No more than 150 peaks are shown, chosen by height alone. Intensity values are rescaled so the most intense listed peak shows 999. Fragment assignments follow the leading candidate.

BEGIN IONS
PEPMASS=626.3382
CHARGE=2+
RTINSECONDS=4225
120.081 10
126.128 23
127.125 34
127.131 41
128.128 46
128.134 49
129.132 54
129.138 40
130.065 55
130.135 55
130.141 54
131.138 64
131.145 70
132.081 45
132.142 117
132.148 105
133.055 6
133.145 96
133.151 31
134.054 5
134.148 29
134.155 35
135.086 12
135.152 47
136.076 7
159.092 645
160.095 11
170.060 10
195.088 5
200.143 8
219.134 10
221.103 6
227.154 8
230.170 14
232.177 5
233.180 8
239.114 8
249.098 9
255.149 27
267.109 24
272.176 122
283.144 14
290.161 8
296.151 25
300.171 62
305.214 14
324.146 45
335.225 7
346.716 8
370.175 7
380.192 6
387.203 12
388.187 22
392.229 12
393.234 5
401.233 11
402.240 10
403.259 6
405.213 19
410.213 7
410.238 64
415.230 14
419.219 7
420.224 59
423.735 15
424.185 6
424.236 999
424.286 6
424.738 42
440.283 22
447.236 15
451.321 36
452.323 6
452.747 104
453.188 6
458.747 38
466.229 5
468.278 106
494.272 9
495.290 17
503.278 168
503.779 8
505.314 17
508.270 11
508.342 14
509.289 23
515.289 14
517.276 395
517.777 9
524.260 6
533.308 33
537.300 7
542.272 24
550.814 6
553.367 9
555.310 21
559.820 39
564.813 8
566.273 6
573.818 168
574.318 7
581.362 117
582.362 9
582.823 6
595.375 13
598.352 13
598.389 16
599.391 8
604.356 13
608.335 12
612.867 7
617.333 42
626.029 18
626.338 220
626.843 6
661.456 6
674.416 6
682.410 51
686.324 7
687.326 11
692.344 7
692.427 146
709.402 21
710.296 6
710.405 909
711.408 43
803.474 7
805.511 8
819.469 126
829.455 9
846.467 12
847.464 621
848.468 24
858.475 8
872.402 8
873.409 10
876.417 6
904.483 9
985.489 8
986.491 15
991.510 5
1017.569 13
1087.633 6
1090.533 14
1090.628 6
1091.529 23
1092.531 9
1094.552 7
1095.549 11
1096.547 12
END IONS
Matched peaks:
219.134 y2
405.213 y3
542.272 y4
468.278 b1
581.362 b2
710.405 b3
847.464 b4
424.236 b4^2
517.276 b5^2
573.818 b6^2
387.203 y3-H2O
524.260 y4-H2O
829.455 b4-H2O
415.230 b4-H2O^2
508.270 b5-H2O^2
564.813 b6-H2O^2
440.283 a1
553.367 a2
682.410 a3
819.469 a4
617.333 p-H2O^2
626.338 p^2
239.114 EH-CO internal
249.098 EH-H2O internal
267.109 EH internal
272.176 WL-CO internal
296.151 HW-CO internal
300.171 WL internal
324.146 HW internal
380.192 LEH internal
453.188 EHW internal
566.273 LEHW internal
136.076 imm. Y
159.092 imm. W
305.214 intact tag
126.128 tag reporter
127.125 tag reporter
127.131 tag reporter
128.128 tag reporter
128.134 tag reporter
129.132 tag reporter
129.138 tag reporter
130.135 tag reporter
130.141 tag reporter
131.138 tag reporter
131.145 tag reporter
132.142 tag reporter
132.148 tag reporter
133.145 tag reporter
133.151 tag reporter
134.148 tag reporter
134.155 tag reporter
135.152 tag reporter
160.095 imm. W isotope
424.738 b4^2 isotope
517.777 b5^2 isotope
574.318 b6^2 isotope
582.362 b2 isotope
626.843 p^2 isotope
711.408 b3 isotope
848.468 b4 isotope
Candidates:
1. [TMTpro]-YLEHWLS (0.98)
Theoretical neutral mass: 1250.6620 Da
Error: -0.1 ppm
Share of listed intensity explained: 79%
Bonds covered: 6 of 6
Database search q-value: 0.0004
Protein: Phosphoenolpyruvate carboxykinase [GTP], mitochondrial (Pck2, Q8BH04)
Species: Mus musculus
Measured neutral mass: 1250.662 Da
Specificity: one end was not made by the enzyme
Order not fixed by the main ion series: none

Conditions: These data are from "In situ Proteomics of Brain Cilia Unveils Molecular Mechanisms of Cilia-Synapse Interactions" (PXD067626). Organism(s): Mus musculus. Sample details: extract: streptavidin-enriched biotinylated proteins; fraction: fraction 7. Proteins were subjected to digestion with trypsin. Fragmentation used: HCD.